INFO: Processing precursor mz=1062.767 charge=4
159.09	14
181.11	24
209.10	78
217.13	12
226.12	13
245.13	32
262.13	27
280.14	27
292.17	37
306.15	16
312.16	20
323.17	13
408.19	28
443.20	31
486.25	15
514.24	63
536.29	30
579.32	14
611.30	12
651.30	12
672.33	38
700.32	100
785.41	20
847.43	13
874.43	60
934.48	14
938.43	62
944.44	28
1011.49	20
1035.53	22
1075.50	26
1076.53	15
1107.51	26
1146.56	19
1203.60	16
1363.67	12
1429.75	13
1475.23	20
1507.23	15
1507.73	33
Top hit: HAAYAWPFYKPVDVEALGLHDYC[Carbamidomethyl]DIIKHPM[Oxidation]DMSTIK (confidence 80%) / HAAYAWPFYKPVDVEALGLHDYC[Carbamidomethyl]DIIKHPMDM[Oxidation]STIK (confidence 10%)
Neutral mass: 4247.039 Da
Fragment ions, taking the likeliest candidate: 579.32: y5, 938.43: y8, 1075.50: y9, 1203.60: y10, 1429.75: y12, 1507.23: y26(2+), 209.10: b2, 280.14: b3, 443.20: b4, 514.24: b5, 700.32: b6, 944.44: b8, 1107.51: b9, 874.43: y8-64, 1011.49: y9-64, 1475.23: y26-64(2+), 262.13: b3-18, 181.11: a2, 672.33: a6, 217.13: internal PF-28, 245.13: internal PF, 292.17: internal YK, 306.15: internal AAY, 312.16: internal PVD, 408.19: internal PFY, 536.29: internal PFYK, 611.30: internal PVDVEA, 159.09: immonium W, 1507.73: y26(2+)+i

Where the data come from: Taxonomy: Homo sapiens. Sample conditions: strain: HEK293T; material: Myc-BRD4 immunoprecipitate gel band; genotype: overexpression of Myc-BRD4. The enzyme used for digestion was trypsin. Recorded with HCD fragmentation (instrument: Orbitrap Fusion Lumos).